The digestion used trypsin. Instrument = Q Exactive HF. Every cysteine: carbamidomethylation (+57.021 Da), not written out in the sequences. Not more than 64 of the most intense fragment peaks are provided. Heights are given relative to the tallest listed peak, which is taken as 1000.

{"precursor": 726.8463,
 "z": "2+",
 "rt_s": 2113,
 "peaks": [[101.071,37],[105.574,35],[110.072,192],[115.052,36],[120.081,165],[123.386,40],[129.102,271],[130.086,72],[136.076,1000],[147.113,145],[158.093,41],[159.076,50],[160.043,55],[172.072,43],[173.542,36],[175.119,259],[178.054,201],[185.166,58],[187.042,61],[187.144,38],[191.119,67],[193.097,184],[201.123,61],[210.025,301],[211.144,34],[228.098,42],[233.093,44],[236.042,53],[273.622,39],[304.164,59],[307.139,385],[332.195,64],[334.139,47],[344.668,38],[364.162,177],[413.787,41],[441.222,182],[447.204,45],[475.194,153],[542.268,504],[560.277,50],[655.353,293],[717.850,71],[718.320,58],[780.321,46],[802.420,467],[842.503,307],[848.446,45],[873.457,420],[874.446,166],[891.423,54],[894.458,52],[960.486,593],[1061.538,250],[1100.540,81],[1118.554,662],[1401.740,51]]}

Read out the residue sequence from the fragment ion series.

Precursor m/z 726.8463 at 2+ works out to 1451.678 Da neutral mass.

The y ladder begins at 19.018 (water plus a proton) and is read from the C-terminus:
y1 175.119: +156.101 = R
y2 304.164: +129.045 = E
y3 441.222: +137.058 = H
y4 542.268: +101.046 = T
y5 655.353: +113.085 = L/I
y6 802.420: +147.067 = F
y7 873.457: +71.037 = A
y8 960.486: +87.029 = S
y9 1061.538: +101.052 = T
y10 1118.554: +57.016 = G
Delta mass, final y ion to intact peptide (MH+): 334.13 = a stretch of undetermined residues

b series (read from the N-terminus; start 1.007, a proton):
b? 115.052: +114.045 = perhaps N, or G + G
b? 172.072: +57.020 = G

Given the precursor mass, the b ion at 172.072 and the y ion at 1118.554 break bonds that are 163.07 apart: Y

What the steps support is [114.045 Da]GYGTSAFLTHER; they leave the rest open. I and L are not distinguished.

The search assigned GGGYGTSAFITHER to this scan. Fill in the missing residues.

114.045 Da is GG, whose residues add up to 114.043.
Whole peptide: calculated 1451.679 Da, measured 1451.678.

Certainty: very strong
Matched peaks: 136.076 = immonium Y | 1118.554 = y10 | 960.486 = y8 | 542.268 = y4 | 802.420 = y6 | 873.457 = y7 | 655.353 = y5 | 175.119 = y1 | 1061.538 = y9 | 110.072 = immonium H | 441.222 = y3 | 120.081 = immonium F | 475.194 = b6-18 | 1100.540 = y10-18 | 717.850 = p-18^2 | 332.195 = int. AFI | 304.164 = y2 | 159.076 = int. GT | 172.072 = b3 | 158.093 = y1-17 | 115.052 = b2